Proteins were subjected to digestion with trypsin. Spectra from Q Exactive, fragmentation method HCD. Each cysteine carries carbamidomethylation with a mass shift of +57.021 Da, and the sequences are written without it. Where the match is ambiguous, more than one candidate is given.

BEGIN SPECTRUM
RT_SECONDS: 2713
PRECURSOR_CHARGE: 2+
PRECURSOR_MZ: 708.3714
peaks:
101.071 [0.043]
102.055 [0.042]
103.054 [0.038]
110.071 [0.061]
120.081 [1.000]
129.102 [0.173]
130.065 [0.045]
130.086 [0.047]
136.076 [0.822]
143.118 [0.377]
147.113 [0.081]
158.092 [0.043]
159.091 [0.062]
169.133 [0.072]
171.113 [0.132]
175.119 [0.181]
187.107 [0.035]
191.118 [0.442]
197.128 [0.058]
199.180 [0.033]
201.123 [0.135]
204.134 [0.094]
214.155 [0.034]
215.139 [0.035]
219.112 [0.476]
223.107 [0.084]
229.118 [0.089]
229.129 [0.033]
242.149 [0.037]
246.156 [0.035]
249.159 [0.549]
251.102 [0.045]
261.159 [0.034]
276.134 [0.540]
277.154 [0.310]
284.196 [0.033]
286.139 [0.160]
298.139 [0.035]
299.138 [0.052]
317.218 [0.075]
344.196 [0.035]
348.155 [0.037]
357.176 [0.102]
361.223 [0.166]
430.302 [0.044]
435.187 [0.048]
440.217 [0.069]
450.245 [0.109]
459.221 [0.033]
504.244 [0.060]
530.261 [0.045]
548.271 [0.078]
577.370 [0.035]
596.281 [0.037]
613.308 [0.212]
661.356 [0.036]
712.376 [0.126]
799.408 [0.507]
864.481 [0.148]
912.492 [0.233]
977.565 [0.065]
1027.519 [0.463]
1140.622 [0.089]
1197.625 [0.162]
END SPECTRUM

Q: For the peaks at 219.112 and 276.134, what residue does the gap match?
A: For a gap of 57.022, the match is glycine (G), with residue mass 57.021.

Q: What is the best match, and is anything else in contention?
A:
* FAGIDISVYGFAR [0.99]

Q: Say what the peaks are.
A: y1 at 175.12 | y2 at 246.16 | y4 at 450.25 | y5 at 613.31 | y6 at 712.38 | y7 at 799.41 | y8 at 912.49 | y9 at 1027.52 | y11 at 1197.63 | b2 at 219.11 | b3 at 276.13 | b5 at 504.24 | y1-NH3 at 158.09 | y2-NH3 at 229.13 | y5-NH3 at 596.28 | a2 at 191.12 | GI-CO internal at 143.12 | GI internal at 171.11 | SV internal at 187.11 | IS internal at 201.12 | ID internal at 229.12 | AGI internal at 242.15 | GID internal at 286.14 | AGID internal at 357.18 | imm(F) at 120.08 | imm(Y) at 136.08
Probable co-eluting peptide: LYYISAEFLIGK (2+), giving y1 at 147.11 | y2 at 204.13 | b2 at 277.15 | y3 at 317.22 | y4 at 430.30 | b3 at 440.22 | y5 at 577.37 | y8 at 864.48 | y9 at 977.57 | y10 at 1140.62